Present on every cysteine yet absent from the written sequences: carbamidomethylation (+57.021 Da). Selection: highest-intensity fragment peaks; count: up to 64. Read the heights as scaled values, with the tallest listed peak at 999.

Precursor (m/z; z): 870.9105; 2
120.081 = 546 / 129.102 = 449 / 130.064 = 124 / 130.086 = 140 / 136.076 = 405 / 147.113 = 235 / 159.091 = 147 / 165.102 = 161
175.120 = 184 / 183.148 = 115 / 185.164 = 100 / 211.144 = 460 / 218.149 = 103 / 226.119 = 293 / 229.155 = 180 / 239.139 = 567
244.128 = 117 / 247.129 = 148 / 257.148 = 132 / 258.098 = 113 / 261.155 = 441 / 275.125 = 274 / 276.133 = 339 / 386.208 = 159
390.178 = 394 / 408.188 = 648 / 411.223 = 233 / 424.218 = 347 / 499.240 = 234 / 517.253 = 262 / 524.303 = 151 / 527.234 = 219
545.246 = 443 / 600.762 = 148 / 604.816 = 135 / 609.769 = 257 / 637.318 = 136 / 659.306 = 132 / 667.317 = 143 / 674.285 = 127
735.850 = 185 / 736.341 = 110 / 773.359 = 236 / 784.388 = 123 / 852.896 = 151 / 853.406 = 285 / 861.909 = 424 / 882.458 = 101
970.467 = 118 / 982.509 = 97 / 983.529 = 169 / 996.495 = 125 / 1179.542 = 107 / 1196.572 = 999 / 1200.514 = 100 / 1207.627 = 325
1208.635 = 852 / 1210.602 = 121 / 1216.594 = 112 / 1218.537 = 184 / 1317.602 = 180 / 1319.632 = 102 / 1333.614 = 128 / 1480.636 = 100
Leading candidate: [+42.0106]-LDHHPEWFNVYNK, 70%
Observed mass: 1739.806 Da
Labelled peaks: 147.113 -> y1 | 261.155 -> y2 | 424.218 -> y3 | 784.388 -> y6 | 970.467 -> y7 | 1196.572 -> y9 | 1333.614 -> y10 | 667.317 -> y10²⁺ | 735.850 -> y11²⁺ | 408.188 -> b3 | 545.246 -> b4 | 1218.537 -> b9 | 609.769 -> b9²⁺ | 1317.602 -> b10 | 659.306 -> b10²⁺ | 1480.636 -> b11 | 129.102 -> y1-H2O | 130.086 -> y1-NH3 | 244.128 -> y2-NH3 | 1179.542 -> y9-NH3 | 390.178 -> b3-H2O | 527.234 -> b4-H2O | 1200.514 -> b9-H2O | 600.762 -> b9-H2O²⁺ | 517.253 -> a4 | 861.909 -> parent-H2O²⁺ | 247.129 -> internal-HH-CO | 275.125 -> internal-HH | 773.359 -> internal-PEWFNV | 120.081 -> immonium F | 136.076 -> immonium Y | 159.091 -> immonium W

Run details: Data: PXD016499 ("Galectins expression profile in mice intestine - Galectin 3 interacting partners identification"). Source species: Mus musculus. Recorded for this sample: strain: C57BL/6; material: jejunum enterocytes. Protein digestion was performed with trypsin. Fragmentation mode: HCD.